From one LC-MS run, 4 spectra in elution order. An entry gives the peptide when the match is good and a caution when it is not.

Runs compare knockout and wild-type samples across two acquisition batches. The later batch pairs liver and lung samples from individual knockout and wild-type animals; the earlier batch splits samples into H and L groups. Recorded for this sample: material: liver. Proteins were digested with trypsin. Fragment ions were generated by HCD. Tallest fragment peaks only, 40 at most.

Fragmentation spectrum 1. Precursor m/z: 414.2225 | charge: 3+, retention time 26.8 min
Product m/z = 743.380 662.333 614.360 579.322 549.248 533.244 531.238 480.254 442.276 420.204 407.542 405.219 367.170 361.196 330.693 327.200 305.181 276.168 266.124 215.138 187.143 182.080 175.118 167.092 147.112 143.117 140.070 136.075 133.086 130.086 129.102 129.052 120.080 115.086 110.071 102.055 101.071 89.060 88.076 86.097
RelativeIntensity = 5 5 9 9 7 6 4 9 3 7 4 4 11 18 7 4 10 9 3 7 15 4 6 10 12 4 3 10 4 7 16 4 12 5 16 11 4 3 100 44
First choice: (+57.02)-TAHIVLEDGTK
Match probability: 45%
Next best: TAH(+57.02)IVLEDGTK - 30%; something else - 25%
The site of the modification is ambiguous.
Neutral mass: 1239.646 Da
What each peak is (top candidate): 86.097 immonium L/I, 102.055 immonium E, 110.071 immonium H, 129.102 y1-H2O+, 130.086 y1-NH3+, 147.112 y1+, 266.124 y5-H2O++, 305.181 y3+, 367.170 b3+, 420.204 y4+, 480.254 b4+, 531.238 y5-H2O+, 549.248 y5+, 579.322 b5+, 662.333 y6+

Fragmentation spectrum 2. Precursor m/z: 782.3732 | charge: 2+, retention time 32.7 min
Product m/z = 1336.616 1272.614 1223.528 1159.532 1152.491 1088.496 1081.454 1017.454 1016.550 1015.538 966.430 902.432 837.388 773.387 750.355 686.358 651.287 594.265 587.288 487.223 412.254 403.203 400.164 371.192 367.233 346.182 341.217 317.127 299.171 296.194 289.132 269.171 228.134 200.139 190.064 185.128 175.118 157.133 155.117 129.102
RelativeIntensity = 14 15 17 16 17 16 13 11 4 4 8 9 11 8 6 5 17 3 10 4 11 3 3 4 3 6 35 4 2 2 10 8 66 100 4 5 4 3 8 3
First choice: (+57.02)-GILAADESVGTM(+15.99)GNR
Match probability: 75%
Next best: something else - 25%
Neutral mass: 1562.732 Da
What each peak is: 157.133 internal-LA-CO, 175.118 y1+, 185.128 internal-LA, 200.139 a2+, 228.134 b2+, 341.217 b3+, 346.182 y3+, 371.192 internal-LAAD, 412.254 b4+, 587.288 y6-CH4SO+, 594.265 y5+, 651.287 y6+, 686.358 y7-CH4SO+, 750.355 y7+, 773.387 y8-CH4SO+, 837.388 y8+, 902.432 y9-CH4SO+, 966.430 y9+, 1017.454 y10-CH4SO+, 1081.454 y10+, 1088.496 y11-CH4SO+, 1152.491 y11+, 1159.532 y12-CH4SO+, 1223.528 y12+, 1272.614 y13-CH4SO+, 1336.616 y13+

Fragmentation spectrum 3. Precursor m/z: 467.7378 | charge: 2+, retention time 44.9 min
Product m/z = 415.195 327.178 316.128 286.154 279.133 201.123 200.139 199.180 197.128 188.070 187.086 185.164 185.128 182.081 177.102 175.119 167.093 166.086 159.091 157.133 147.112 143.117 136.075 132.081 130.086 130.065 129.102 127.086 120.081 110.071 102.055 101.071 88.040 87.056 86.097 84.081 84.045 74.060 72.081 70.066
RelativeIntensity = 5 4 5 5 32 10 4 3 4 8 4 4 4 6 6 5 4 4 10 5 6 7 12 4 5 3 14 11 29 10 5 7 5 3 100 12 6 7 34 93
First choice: VWEVAAPY
Match probability: 35%
Next best: something else - 65%
Neutral mass: 933.461 Da
What each peak is: 70.066 immonium P, 72.081 immonium V, 84.045 immonium E-H2O, 102.055 immonium E, 136.075 immonium Y, 159.091 immonium W, 182.081 y1+, 279.133 y2+, 286.154 b2+, 415.195 b3+

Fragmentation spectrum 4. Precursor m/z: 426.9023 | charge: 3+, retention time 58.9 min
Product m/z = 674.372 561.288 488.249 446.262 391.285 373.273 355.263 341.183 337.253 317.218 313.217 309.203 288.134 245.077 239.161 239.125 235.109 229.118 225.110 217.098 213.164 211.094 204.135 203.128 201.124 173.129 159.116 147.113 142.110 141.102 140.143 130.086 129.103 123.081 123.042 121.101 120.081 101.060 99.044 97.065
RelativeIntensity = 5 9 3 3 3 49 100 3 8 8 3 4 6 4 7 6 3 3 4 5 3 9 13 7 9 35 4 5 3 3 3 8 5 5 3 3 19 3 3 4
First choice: SIFSAVLDE(+57.02)LK
Match probability: 40%
Next best: something else - 60%
Neutral mass: 1277.685 Da
What each peak is: 120.081 immonium F, 129.103 y1-H2O+, 130.086 y1-NH3+, 147.113 y1+, 173.129 a2+, 201.124 b2+, 446.262 y3+, 488.249 b5-H2O+, 561.288 y4+, 674.372 y5+